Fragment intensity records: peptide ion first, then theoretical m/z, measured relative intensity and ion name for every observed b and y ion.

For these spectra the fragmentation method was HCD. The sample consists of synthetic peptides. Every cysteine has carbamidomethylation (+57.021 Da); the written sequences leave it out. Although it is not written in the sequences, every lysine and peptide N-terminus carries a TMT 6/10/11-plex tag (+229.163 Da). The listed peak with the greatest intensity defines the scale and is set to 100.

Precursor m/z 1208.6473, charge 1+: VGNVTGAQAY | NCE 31
<pre>
m/z=182.081, RelativeIntensity=2, id=y1
m/z=329.239, RelativeIntensity=29, id=b1
m/z=381.177, RelativeIntensity=2, id=y3
m/z=386.260, RelativeIntensity=15, id=b2
m/z=500.303, RelativeIntensity=69, id=b3
m/z=599.371, RelativeIntensity=67, id=b4
m/z=700.419, RelativeIntensity=59, id=b5
m/z=757.441, RelativeIntensity=58, id=b6
m/z=828.478, RelativeIntensity=77, id=b7
m/z=880.416, RelativeIntensity=2, id=y9
m/z=956.536, RelativeIntensity=100, id=b8
m/z=1027.573, RelativeIntensity=50, id=b9
</pre>

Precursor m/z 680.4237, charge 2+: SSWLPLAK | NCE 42
<pre>
m/z=317.202, RelativeIntensity=18, id=b1
m/z=376.276, RelativeIntensity=100, id=y1
m/z=404.234, RelativeIntensity=47, id=b2
m/z=447.313, RelativeIntensity=34, id=y2
m/z=560.397, RelativeIntensity=12, id=y3
m/z=590.314, RelativeIntensity=62, id=b3
m/z=657.450, RelativeIntensity=92, id=y4
m/z=703.398, RelativeIntensity=41, id=b4
m/z=770.534, RelativeIntensity=13, id=y5
m/z=913.534, RelativeIntensity=6, id=b6
m/z=984.572, RelativeIntensity=7, id=b7
</pre>

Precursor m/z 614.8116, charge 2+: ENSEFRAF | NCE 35
<pre>
m/z=166.086, RelativeIntensity=23, id=y1
m/z=237.123, RelativeIntensity=19, id=y2
m/z=359.213, RelativeIntensity=28, id=b1
m/z=393.224, RelativeIntensity=15, id=y3
m/z=473.256, RelativeIntensity=15, id=b2
m/z=496.754, RelativeIntensity=71, id=b6++
m/z=532.272, RelativeIntensity=15, id=b7++
m/z=540.293, RelativeIntensity=75, id=y4
m/z=560.288, RelativeIntensity=23, id=b3
m/z=669.336, RelativeIntensity=3, id=y5
m/z=689.330, RelativeIntensity=100, id=b4
m/z=756.367, RelativeIntensity=5, id=y6
m/z=836.399, RelativeIntensity=21, id=b5
m/z=870.410, RelativeIntensity=25, id=y7
</pre>

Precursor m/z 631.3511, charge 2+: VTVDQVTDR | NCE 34
<pre>
m/z=175.119, RelativeIntensity=98, id=y1
m/z=290.146, RelativeIntensity=4, id=y2
m/z=329.239, RelativeIntensity=40, id=b1
m/z=391.194, RelativeIntensity=6, id=y3
m/z=430.286, RelativeIntensity=18, id=b2
m/z=490.262, RelativeIntensity=4, id=y4
m/z=529.355, RelativeIntensity=16, id=b3
m/z=618.321, RelativeIntensity=92, id=y5
m/z=644.382, RelativeIntensity=100, id=b4
m/z=733.348, RelativeIntensity=10, id=y6
m/z=772.440, RelativeIntensity=42, id=b5
m/z=832.416, RelativeIntensity=8, id=y7
m/z=871.509, RelativeIntensity=23, id=b6
m/z=933.464, RelativeIntensity=48, id=y8
m/z=972.556, RelativeIntensity=7, id=b7
m/z=1087.583, RelativeIntensity=46, id=b8
</pre>

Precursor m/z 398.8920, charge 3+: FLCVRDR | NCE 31
<pre>
m/z=175.119, RelativeIntensity=96, id=y1
m/z=273.161, RelativeIntensity=10, id=y4++
m/z=290.146, RelativeIntensity=27, id=y2
m/z=353.177, RelativeIntensity=5, id=y5++
m/z=377.239, RelativeIntensity=100, id=b1
m/z=409.719, RelativeIntensity=28, id=y6++
m/z=453.265, RelativeIntensity=14, id=b5++
m/z=490.323, RelativeIntensity=87, id=b2
m/z=510.779, RelativeIntensity=53, id=b6++
m/z=650.353, RelativeIntensity=36, id=b3
m/z=705.346, RelativeIntensity=3, id=y5
m/z=749.422, RelativeIntensity=6, id=b4
</pre>

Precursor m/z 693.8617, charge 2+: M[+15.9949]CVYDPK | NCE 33
<pre>
m/z=376.276, RelativeIntensity=3, id=y1
m/z=377.206, RelativeIntensity=3, id=b1
m/z=473.328, RelativeIntensity=100, id=y2
m/z=537.236, RelativeIntensity=1, id=b2
m/z=588.355, RelativeIntensity=2, id=y3
m/z=636.305, RelativeIntensity=2, id=b3
m/z=751.419, RelativeIntensity=1, id=y4
m/z=914.395, RelativeIntensity=10, id=b5
</pre>

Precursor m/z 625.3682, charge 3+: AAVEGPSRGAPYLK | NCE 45
<pre>
m/z=301.207, RelativeIntensity=66, id=b1
m/z=372.244, RelativeIntensity=100, id=b2
m/z=375.242, RelativeIntensity=2, id=y4++
m/z=376.276, RelativeIntensity=67, id=y1
m/z=471.313, RelativeIntensity=70, id=b3
m/z=489.360, RelativeIntensity=48, id=y2
m/z=499.285, RelativeIntensity=10, id=b8++
m/z=517.321, RelativeIntensity=1, id=y7++
m/z=527.796, RelativeIntensity=4, id=b9++
m/z=563.314, RelativeIntensity=7, id=b10++
m/z=600.355, RelativeIntensity=67, id=b4
m/z=611.841, RelativeIntensity=4, id=b11++
m/z=637.875, RelativeIntensity=19, id=y10++
m/z=652.423, RelativeIntensity=30, id=y3
m/z=657.377, RelativeIntensity=61, id=b5
m/z=693.372, RelativeIntensity=6, id=b12++
m/z=702.396, RelativeIntensity=5, id=y11++
m/z=749.476, RelativeIntensity=65, id=y4
m/z=749.914, RelativeIntensity=2, id=b13++
m/z=751.930, RelativeIntensity=2, id=y12++
m/z=787.449, RelativeIntensity=4, id=y13++
m/z=820.513, RelativeIntensity=6, id=y5
m/z=841.462, RelativeIntensity=12, id=b7
m/z=877.534, RelativeIntensity=15, id=y6
m/z=1125.621, RelativeIntensity=2, id=b10
m/z=1274.742, RelativeIntensity=2, id=y10
m/z=1385.737, RelativeIntensity=2, id=b12
m/z=1403.784, RelativeIntensity=2, id=y11
</pre>

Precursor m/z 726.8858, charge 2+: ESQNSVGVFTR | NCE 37
<pre>
m/z=175.119, RelativeIntensity=46, id=y1
m/z=276.167, RelativeIntensity=9, id=y2
m/z=359.213, RelativeIntensity=37, id=b1
m/z=423.235, RelativeIntensity=12, id=y3
m/z=446.245, RelativeIntensity=15, id=b2
m/z=522.303, RelativeIntensity=5, id=y4
m/z=574.303, RelativeIntensity=21, id=b3
m/z=579.325, RelativeIntensity=18, id=y5
m/z=678.393, RelativeIntensity=14, id=y6
m/z=688.346, RelativeIntensity=34, id=b4
m/z=765.425, RelativeIntensity=20, id=y7
m/z=775.378, RelativeIntensity=56, id=b5
m/z=874.447, RelativeIntensity=31, id=b6
m/z=879.468, RelativeIntensity=21, id=y8
m/z=931.468, RelativeIntensity=100, id=b7
m/z=1007.527, RelativeIntensity=15, id=y9
m/z=1030.537, RelativeIntensity=43, id=b8
m/z=1094.559, RelativeIntensity=74, id=y10
m/z=1177.605, RelativeIntensity=12, id=b9
m/z=1278.653, RelativeIntensity=24, id=b10
</pre>

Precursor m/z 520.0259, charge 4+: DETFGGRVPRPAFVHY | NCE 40
<pre>
m/z=182.081, RelativeIntensity=41, id=y1
m/z=319.140, RelativeIntensity=35, id=y2
m/z=345.197, RelativeIntensity=32, id=b1
m/z=367.187, RelativeIntensity=2, id=y6++
m/z=418.208, RelativeIntensity=3, id=y3
m/z=448.912, RelativeIntensity=16, id=b10+++
m/z=474.240, RelativeIntensity=34, id=b2
m/z=481.263, RelativeIntensity=5, id=b11+++
m/z=496.754, RelativeIntensity=24, id=b7++
m/z=504.942, RelativeIntensity=44, id=b12+++
m/z=535.288, RelativeIntensity=2, id=y14+++
m/z=546.288, RelativeIntensity=7, id=b8++
m/z=553.965, RelativeIntensity=100, id=b13+++
m/z=575.287, RelativeIntensity=34, id=b3
m/z=586.988, RelativeIntensity=55, id=b14+++
m/z=594.814, RelativeIntensity=3, id=b9++
m/z=632.674, RelativeIntensity=17, id=b15+++
m/z=672.865, RelativeIntensity=6, id=b10++
m/z=721.391, RelativeIntensity=2, id=b11++
m/z=722.356, RelativeIntensity=7, id=b4
m/z=751.904, RelativeIntensity=9, id=y13++
m/z=756.910, RelativeIntensity=9, id=b12++
m/z=802.428, RelativeIntensity=3, id=y14++
m/z=830.444, RelativeIntensity=17, id=b13++
m/z=836.399, RelativeIntensity=3, id=b6
m/z=879.978, RelativeIntensity=5, id=b14++
</pre>

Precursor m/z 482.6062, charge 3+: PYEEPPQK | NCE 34
<pre>
m/z=252.671, RelativeIntensity=2, id=y2++
m/z=301.197, RelativeIntensity=77, id=y3++
m/z=349.724, RelativeIntensity=90, id=y4++
m/z=376.276, RelativeIntensity=41, id=y1
m/z=490.286, RelativeIntensity=58, id=b2
m/z=504.334, RelativeIntensity=35, id=y2
m/z=601.387, RelativeIntensity=100, id=y3
m/z=619.329, RelativeIntensity=29, id=b3
m/z=698.440, RelativeIntensity=49, id=y4
m/z=748.371, RelativeIntensity=40, id=b4
</pre>

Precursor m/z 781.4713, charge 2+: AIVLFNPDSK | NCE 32
<pre>
m/z=301.207, RelativeIntensity=51, id=b1
m/z=376.276, RelativeIntensity=13, id=y1
m/z=414.291, RelativeIntensity=73, id=b2
m/z=463.308, RelativeIntensity=100, id=y2
m/z=513.360, RelativeIntensity=77, id=b3
m/z=578.335, RelativeIntensity=5, id=y3
m/z=626.444, RelativeIntensity=64, id=b4
m/z=675.387, RelativeIntensity=73, id=y4
m/z=773.512, RelativeIntensity=36, id=b5
m/z=789.430, RelativeIntensity=34, id=y5
m/z=887.555, RelativeIntensity=35, id=b6
m/z=936.499, RelativeIntensity=33, id=y6
m/z=984.608, RelativeIntensity=2, id=b7
m/z=1049.583, RelativeIntensity=26, id=y7
m/z=1099.635, RelativeIntensity=19, id=b8
m/z=1148.651, RelativeIntensity=20, id=y8
m/z=1186.667, RelativeIntensity=2, id=b9
m/z=1261.735, RelativeIntensity=9, id=y9
</pre>

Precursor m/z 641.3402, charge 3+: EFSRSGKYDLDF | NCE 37
<pre>
m/z=166.086, RelativeIntensity=71, id=y1
m/z=281.113, RelativeIntensity=57, id=y2
m/z=359.213, RelativeIntensity=100, id=b1
m/z=375.211, RelativeIntensity=71, id=b4++
m/z=506.281, RelativeIntensity=100, id=b2
m/z=593.313, RelativeIntensity=86, id=b3
m/z=707.398, RelativeIntensity=43, id=b8++
m/z=708.870, RelativeIntensity=57, id=y10++
m/z=749.414, RelativeIntensity=14, id=b4
m/z=764.912, RelativeIntensity=86, id=b9++
m/z=782.404, RelativeIntensity=86, id=y11++
m/z=878.967, RelativeIntensity=14, id=b11++
m/z=893.468, RelativeIntensity=43, id=b6
m/z=1086.567, RelativeIntensity=29, id=y7
m/z=1173.599, RelativeIntensity=29, id=y8
</pre>

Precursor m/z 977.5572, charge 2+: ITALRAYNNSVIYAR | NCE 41
<pre>
m/z=175.119, RelativeIntensity=100, id=y1
m/z=246.156, RelativeIntensity=19, id=y2
m/z=343.254, RelativeIntensity=58, id=b1
m/z=409.219, RelativeIntensity=19, id=y3
m/z=444.302, RelativeIntensity=35, id=b2
m/z=515.339, RelativeIntensity=47, id=b3
m/z=522.303, RelativeIntensity=13, id=y4
m/z=566.837, RelativeIntensity=7, id=b8++
m/z=621.372, RelativeIntensity=7, id=y5
m/z=623.859, RelativeIntensity=21, id=b9++
m/z=628.423, RelativeIntensity=29, id=b4
m/z=663.849, RelativeIntensity=3, id=y11++
m/z=667.375, RelativeIntensity=79, id=b10++
m/z=708.404, RelativeIntensity=16, id=y6
m/z=716.909, RelativeIntensity=54, id=b11++
m/z=720.391, RelativeIntensity=3, id=y12++
m/z=755.910, RelativeIntensity=3, id=y13++
m/z=773.451, RelativeIntensity=24, id=b12++
m/z=784.524, RelativeIntensity=9, id=b5
m/z=806.434, RelativeIntensity=3, id=y14++
m/z=822.447, RelativeIntensity=8, id=y7
m/z=854.983, RelativeIntensity=8, id=b13++
m/z=890.501, RelativeIntensity=4, id=b14++
m/z=936.490, RelativeIntensity=6, id=y8
m/z=1018.625, RelativeIntensity=3, id=b7
m/z=1099.553, RelativeIntensity=9, id=y9
m/z=1132.668, RelativeIntensity=5, id=b8
m/z=1170.590, RelativeIntensity=17, id=y10
m/z=1246.711, RelativeIntensity=4, id=b9
m/z=1333.743, RelativeIntensity=6, id=b10
m/z=1432.811, RelativeIntensity=5, id=b11
</pre>

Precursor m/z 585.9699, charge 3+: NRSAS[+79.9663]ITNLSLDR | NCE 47
<pre>
m/z=175.119, RelativeIntensity=100, id=y1
m/z=250.661, RelativeIntensity=20, id=b2++
m/z=290.146, RelativeIntensity=6, id=y2
m/z=294.177, RelativeIntensity=15, id=b3++
m/z=329.695, RelativeIntensity=7, id=b4++
m/z=344.213, RelativeIntensity=8, id=b1
m/z=403.230, RelativeIntensity=7, id=y3
m/z=490.262, RelativeIntensity=20, id=y4
m/z=500.314, RelativeIntensity=2, id=b2
m/z=587.346, RelativeIntensity=2, id=b3
m/z=603.346, RelativeIntensity=9, id=y5
m/z=658.383, RelativeIntensity=5, id=b4
m/z=717.389, RelativeIntensity=8, id=y6
m/z=818.437, RelativeIntensity=7, id=y7
m/z=931.521, RelativeIntensity=3, id=y8
</pre>